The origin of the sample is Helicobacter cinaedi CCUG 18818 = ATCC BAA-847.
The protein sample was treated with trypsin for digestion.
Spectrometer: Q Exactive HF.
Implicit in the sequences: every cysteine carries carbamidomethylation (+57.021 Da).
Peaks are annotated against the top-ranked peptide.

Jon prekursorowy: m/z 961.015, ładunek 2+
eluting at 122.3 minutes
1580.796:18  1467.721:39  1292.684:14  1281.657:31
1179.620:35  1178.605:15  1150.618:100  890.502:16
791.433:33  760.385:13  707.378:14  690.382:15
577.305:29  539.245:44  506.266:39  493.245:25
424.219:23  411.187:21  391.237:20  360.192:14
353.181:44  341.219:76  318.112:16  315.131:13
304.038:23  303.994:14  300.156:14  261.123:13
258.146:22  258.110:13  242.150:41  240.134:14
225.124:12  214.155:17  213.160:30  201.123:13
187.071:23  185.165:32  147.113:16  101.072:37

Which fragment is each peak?
y1: 147.113
y3: 391.237
y4: 506.266
y5: 577.305
y6: 690.382
y7: 791.433
y8: 890.502
y10: 1150.618
y11: 1281.657
y13: 1467.721
y14: 1580.796
b2: 213.160
b3: 341.219
a2: 185.165
internal GE: 187.071
internal VT: 201.123
internal LQ-CO: 214.155
internal LQ: 242.150
internal PY: 261.123
internal LGE: 300.156
internal GEM: 318.112
internal PYV: 360.192
immonium Q: 101.072

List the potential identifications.
VLQLGEMPYVTLADMLK
Est. probability: 99%